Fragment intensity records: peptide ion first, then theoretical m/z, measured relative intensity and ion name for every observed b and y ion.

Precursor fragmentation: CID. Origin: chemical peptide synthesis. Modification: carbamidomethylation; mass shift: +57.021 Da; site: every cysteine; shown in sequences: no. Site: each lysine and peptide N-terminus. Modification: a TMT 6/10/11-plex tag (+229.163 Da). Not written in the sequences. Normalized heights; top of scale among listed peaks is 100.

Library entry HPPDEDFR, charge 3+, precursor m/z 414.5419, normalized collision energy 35
• [175.119,1] = y1
• [322.187,93] = y2
• [338.684,8] = b4++
• [367.229,62] = b1
• [389.672,4] = y6++
• [403.206,3] = b5++
• [437.214,1] = y3
• [438.198,50] = y7++
• [460.719,100] = b6++
• [464.282,1] = b2
• [566.257,3] = y4
• [681.284,2] = y5
• [778.337,4] = y6

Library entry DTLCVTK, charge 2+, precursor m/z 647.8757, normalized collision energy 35
• [345.197,69] = b1
• [376.276,58] = y1
• [446.245,35] = b2
• [475.781,4] = y6++
• [477.323,87] = y2
• [559.329,53] = b3
• [576.392,47] = y3
• [719.360,50] = b4
• [736.422,90] = y4
• [818.428,51] = b5
• [849.507,50] = y5
• [919.476,40] = b6
• [950.554,100] = y6

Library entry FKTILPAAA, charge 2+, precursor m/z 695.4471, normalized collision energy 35
• [329.182,13] = y4
• [377.239,1] = b1
• [442.266,4] = y5
• [474.818,38] = b4++
• [531.360,100] = b5++
• [579.886,10] = b6++
• [615.405,59] = b7++
• [650.923,73] = b8++
• [734.497,2] = b2
• [835.544,3] = b3
• [948.628,13] = b4
• [1013.656,2] = y8
• [1061.712,52] = b5

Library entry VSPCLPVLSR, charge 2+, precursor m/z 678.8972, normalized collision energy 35
• [262.151,1] = y2
• [329.239,41] = b1
• [342.724,2] = y6++
• [375.235,3] = y3
• [416.271,43] = b2
• [422.739,1] = y7++
• [471.266,2] = y8++
• [474.303,3] = y4
• [513.323,13] = b3
• [514.781,5] = y9++
• [571.356,19] = y5
• [673.354,4] = b4
• [684.440,4] = y6
• [786.438,42] = b5
• [844.471,6] = y7
• [883.491,3] = b6
• [941.524,70] = y8
• [982.559,23] = b7
• [1028.556,100] = y9
• [1095.643,12] = b8
• [1182.675,12] = b9

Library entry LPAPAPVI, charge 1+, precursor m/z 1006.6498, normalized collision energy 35
• [328.223,16] = y3
• [343.254,14] = b1
• [399.260,1] = y4
• [440.307,4] = b2
• [496.313,40] = y5
• [511.344,37] = b3
• [567.350,3] = y6
• [608.397,3] = b4
• [664.403,100] = y7
• [679.434,63] = b5
• [776.487,1] = b6
• [875.555,24] = b7

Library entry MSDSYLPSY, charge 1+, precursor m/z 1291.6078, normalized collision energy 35
• [448.243,1] = b2
• [563.270,21] = b3
• [650.302,11] = b4
• [813.365,53] = b5
• [926.449,100] = b6
• [1023.502,3] = b7
• [1110.534,7] = b8

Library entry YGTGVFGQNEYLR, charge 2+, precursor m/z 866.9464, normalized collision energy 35
• [288.203,2] = y2
• [393.234,33] = b1
• [411.709,1] = y6++
• [440.220,1] = y7++
• [450.255,21] = b2
• [451.266,41] = y3
• [513.754,3] = y8++
• [551.303,30] = b3
• [563.288,3] = y9++
• [580.309,10] = y4
• [591.799,4] = y10++
• [608.324,42] = b4
• [642.323,44] = y11++
• [670.833,5] = y12++
• [694.352,20] = y5
• [707.393,94] = b5
• [822.410,21] = y6
• [854.461,38] = b6
• [879.432,53] = y7
• [911.482,18] = b7
• [1026.500,82] = y8
• [1039.541,31] = b8
• [1125.569,20] = y9
• [1153.584,16] = b9
• [1182.590,46] = y10
• [1282.627,50] = b10
• [1283.638,47] = y11
• [1340.659,100] = y12
• [1445.690,26] = b11
• [1558.774,47] = b12

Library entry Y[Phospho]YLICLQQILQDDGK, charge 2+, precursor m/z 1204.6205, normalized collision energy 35
• [376.276,39] = y1
• [433.297,81] = y2
• [473.200,15] = b1
• [548.324,35] = y3
• [573.322,3] = y8++
• [636.263,20] = b2
• [637.351,4] = y9++
• [663.351,21] = y4
• [693.893,6] = y10++
• [749.347,62] = b3
• [773.908,19] = y11++
• [791.410,26] = y5
• [830.451,15] = y12++
• [862.431,81] = b4
• [886.993,9] = y13++
• [904.494,80] = y6
• [968.524,13] = y14++
• [1017.578,37] = y7
• [1022.462,47] = b5
• [1135.546,39] = b6
• [1145.636,70] = y8
• [1263.605,59] = b7
• [1273.695,32] = y9
• [1386.779,35] = y10
• [1391.663,32] = b8
• [1504.747,49] = b9
• [1546.810,100] = y11
• [1617.831,40] = b10
• [1659.894,15] = y12
• [1745.890,14] = b11
• [1772.978,4] = y13
• [1860.917,36] = b12
• [1936.041,20] = y14
• [1975.944,62] = b13

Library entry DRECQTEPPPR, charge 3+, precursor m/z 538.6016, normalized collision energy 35
• [175.119,2] = y1
• [233.642,2] = y4++
• [251.153,2] = b2++
• [272.172,3] = y2
• [298.164,4] = y5++
• [315.674,2] = b3++
• [345.197,3] = b1
• [369.224,3] = y3
• [395.689,3] = b4++
• [459.719,4] = b5++
• [466.277,75] = y4
• [492.732,3] = y8++
• [501.298,8] = b2
• [510.243,9] = b6++
• [574.764,100] = b7++
• [595.320,2] = y5
• [623.290,17] = b8++
• [630.341,1] = b3
• [635.304,5] = y10++
• [671.817,6] = b9++
• [696.367,4] = y6
• [720.343,5] = b10++
• [984.457,1] = y8
• [1148.520,1] = b7